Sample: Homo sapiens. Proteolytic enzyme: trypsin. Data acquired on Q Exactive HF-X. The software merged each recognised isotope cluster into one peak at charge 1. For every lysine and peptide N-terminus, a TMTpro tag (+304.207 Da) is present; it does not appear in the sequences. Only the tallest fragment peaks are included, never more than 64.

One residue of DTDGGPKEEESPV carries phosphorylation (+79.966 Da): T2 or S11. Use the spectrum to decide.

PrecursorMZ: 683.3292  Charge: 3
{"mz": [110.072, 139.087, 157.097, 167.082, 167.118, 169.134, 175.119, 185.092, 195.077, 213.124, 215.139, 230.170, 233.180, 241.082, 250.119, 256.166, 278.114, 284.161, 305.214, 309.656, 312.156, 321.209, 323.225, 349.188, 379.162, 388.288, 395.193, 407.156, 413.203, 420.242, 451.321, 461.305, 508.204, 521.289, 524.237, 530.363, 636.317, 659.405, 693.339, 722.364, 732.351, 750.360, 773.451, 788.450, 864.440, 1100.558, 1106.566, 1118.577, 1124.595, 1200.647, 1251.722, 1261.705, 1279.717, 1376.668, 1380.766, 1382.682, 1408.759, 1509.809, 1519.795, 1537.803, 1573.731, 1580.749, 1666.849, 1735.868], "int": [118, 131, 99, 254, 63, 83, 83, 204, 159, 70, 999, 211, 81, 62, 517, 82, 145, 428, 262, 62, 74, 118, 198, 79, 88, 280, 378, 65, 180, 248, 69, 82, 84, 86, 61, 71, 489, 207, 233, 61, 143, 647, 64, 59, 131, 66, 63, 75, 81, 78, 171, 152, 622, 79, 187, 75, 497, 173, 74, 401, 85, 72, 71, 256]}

Localized to S11: DTDGGPKEEES[+79.9663]PV. Localization to S11 is in line with b_5 at 750.360, b_7 at 1279.717 and b_8 at 1408.759; localization to T2 is not.

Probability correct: 99%
Explained peaks:
y_2 215.139
y_3-H3PO4 284.161
intact tag 305.214
y_4-H3PO4 413.203
b_1 420.242
b_2 521.289
int(PK) 530.363
b_3 636.317
int(PKE) 659.405
b_4 693.339
a_5 722.364
b_5-H2O 732.351
b_5 750.360
int(PKEE) 788.450
y_8-H3PO4 1200.647
a_7 1251.722
b_7-H2O 1261.705
b_7 1279.717
a_8 1380.766
b_8 1408.759
a_9 1509.809
b_9-H2O 1519.795
b_9 1537.803
b_10 1666.849
b_11-H3PO4 1735.868